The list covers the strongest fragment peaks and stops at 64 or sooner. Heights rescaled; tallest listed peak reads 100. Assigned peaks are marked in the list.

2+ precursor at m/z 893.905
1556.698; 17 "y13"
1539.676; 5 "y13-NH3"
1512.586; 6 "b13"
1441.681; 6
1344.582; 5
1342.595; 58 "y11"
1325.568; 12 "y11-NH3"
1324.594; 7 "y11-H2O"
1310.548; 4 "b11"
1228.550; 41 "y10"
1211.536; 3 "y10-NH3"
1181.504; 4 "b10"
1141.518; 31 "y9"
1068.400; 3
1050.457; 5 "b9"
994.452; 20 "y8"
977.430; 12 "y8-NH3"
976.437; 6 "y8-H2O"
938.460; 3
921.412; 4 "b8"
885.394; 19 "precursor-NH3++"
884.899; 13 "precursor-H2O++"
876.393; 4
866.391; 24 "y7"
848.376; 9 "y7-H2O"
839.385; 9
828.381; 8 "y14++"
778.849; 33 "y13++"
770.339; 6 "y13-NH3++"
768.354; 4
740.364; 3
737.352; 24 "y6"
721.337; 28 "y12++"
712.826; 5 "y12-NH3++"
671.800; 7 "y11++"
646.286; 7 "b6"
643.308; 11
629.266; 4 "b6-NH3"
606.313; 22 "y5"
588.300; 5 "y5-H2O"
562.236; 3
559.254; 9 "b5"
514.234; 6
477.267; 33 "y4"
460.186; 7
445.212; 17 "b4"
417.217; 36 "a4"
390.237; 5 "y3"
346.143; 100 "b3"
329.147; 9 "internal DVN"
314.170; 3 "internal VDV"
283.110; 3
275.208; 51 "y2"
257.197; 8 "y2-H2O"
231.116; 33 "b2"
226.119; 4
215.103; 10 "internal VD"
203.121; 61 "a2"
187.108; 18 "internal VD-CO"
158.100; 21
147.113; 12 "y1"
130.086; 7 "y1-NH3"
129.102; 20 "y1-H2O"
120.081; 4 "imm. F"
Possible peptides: {"MVDVNSFQEMESDKK": "99%"}
Modified residues: none
Calculated mass: 1785.7913 Da
Intensity explained: 91%
Bond coverage: 14 of 14
Source protein: Hydroperoxide isomerase ALOXE3 (ALOXE3, Q9BYJ1)
Location: 156-170
Species: Homo sapiens
Observed mass: 1785.795 Da
Order taken from the database: none

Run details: Taxonomy: Homo sapiens. The spectra were recorded with HCD fragmentation.